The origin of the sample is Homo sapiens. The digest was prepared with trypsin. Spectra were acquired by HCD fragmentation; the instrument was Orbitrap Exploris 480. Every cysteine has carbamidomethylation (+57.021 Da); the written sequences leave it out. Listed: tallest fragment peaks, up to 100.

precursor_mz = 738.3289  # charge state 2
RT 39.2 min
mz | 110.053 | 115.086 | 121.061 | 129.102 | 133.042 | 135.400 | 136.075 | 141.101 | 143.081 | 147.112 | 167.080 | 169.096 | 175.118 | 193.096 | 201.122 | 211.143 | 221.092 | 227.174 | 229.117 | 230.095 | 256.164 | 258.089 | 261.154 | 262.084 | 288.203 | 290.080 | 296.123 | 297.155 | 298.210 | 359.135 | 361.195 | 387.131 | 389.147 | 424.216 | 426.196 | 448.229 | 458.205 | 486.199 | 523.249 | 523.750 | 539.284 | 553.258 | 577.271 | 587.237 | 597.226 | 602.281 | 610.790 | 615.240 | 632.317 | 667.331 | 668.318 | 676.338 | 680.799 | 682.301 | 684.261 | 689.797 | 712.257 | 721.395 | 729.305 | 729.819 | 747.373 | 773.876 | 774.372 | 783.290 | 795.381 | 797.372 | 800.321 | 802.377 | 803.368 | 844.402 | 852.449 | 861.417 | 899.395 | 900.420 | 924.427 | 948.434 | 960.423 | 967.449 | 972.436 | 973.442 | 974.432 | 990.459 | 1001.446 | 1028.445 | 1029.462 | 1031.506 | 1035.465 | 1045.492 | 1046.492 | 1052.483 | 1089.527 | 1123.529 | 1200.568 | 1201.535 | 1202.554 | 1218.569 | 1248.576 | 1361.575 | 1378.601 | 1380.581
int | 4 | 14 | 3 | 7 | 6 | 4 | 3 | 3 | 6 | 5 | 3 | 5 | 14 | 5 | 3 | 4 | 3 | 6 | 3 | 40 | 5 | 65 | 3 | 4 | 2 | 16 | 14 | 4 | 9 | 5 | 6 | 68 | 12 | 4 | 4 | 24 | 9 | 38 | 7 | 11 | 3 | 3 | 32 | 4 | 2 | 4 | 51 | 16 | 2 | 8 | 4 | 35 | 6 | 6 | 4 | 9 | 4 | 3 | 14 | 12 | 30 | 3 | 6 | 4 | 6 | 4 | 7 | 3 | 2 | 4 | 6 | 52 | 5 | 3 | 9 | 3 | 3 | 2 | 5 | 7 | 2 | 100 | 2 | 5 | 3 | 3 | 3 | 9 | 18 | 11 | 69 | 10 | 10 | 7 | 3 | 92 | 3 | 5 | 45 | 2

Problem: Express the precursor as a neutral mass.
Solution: It comes to 1474.643 Da, via (m/z − 1.00728) × 2.

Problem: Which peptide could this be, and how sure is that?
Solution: PCEVENAVESWR, almost certain

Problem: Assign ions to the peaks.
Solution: C(cam) immonium = 133.042 | y1 = 175.118 | internal EV-CO = 201.122 | internal EV = 229.117 | a2 = 230.095 | b2 = 258.089 | internal CE-CO = 262.084 | internal CE = 290.080 | a3 = 359.135 | y2 = 361.195 | b3 = 387.131 | internal CEV = 389.147 | y3 = 448.229 | a4 = 458.205 | b4 = 486.199 | y4 = 577.271 | b5-H2O = 597.226 | b5 = 615.240 | y5 = 676.338 | y11-H2O++ = 680.799 | y11++ = 689.797 | b6-NH3 = 712.257 | precursor-NH3++ = 729.819 | y6 = 747.373 | b7-NH3 = 783.290 | b7 = 800.321 | y7 = 861.417 | b8 = 899.395 | y8 = 990.459 | y9 = 1089.527 | y10-H2O = 1200.568 | y10-NH3 = 1201.535 | y10 = 1218.569 | y11-NH3 = 1361.575 | y11 = 1378.601

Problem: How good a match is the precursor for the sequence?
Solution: Expected m/z 738.3328; deviation -5.3 ppm.

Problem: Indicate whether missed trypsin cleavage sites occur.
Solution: Zero missed sites.

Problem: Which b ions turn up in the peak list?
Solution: b2, b3, b4, b5, b7 and b8.

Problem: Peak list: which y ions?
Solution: y1, y2, y3, y4, y5, y6, y7, y8, y9, y10 and y11.